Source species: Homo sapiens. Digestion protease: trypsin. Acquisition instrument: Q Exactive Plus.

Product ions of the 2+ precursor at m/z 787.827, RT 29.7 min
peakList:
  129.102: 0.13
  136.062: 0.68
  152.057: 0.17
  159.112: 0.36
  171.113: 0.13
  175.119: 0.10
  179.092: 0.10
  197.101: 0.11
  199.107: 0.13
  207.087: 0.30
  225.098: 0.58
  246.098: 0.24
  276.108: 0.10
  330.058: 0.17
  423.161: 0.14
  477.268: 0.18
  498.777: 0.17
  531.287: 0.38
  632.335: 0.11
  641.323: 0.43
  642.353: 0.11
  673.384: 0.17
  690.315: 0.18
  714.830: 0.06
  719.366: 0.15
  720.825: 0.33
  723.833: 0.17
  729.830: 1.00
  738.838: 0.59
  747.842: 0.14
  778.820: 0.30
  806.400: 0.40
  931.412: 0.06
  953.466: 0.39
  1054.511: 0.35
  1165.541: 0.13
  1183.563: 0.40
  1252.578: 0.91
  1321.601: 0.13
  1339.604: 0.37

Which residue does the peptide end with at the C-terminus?
Arginine [R].

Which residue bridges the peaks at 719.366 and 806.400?
The peaks are 87.034 apart, matching serine (S) with residue mass 87.032.

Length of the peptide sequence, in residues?
14 amino acid residues.

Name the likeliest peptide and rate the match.
HSS(ph)ETFSSTPSATR
Certainty: firm

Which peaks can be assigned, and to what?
[(171.113, "int. TP-CO"), (175.119, "y1"), (197.101, "a2"), (199.107, "int. TP"), (207.087, "b2-H2O"), (225.098, "b2"), (423.161, "b4-H3PO4"), (531.287, "y5"), (632.335, "y6"), (719.366, "y7"), (738.838, "parent-H3PO4 2+"), (778.820, "parent-H2O 2+"), (806.400, "y8"), (953.466, "y9"), (1054.511, "y10"), (1165.541, "y11-H2O"), (1183.563, "y11"), (1252.578, "y12-H3PO4"), (1339.604, "y13-H3PO4")]

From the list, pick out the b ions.
b2.

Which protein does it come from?
Insulin receptor substrate 1 (IRS1, P35568), residues 1099 to 1112.

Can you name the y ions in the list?
y1, y5, y6, y7, y8, y9, y10 and y11.

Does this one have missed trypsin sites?
No missed sites.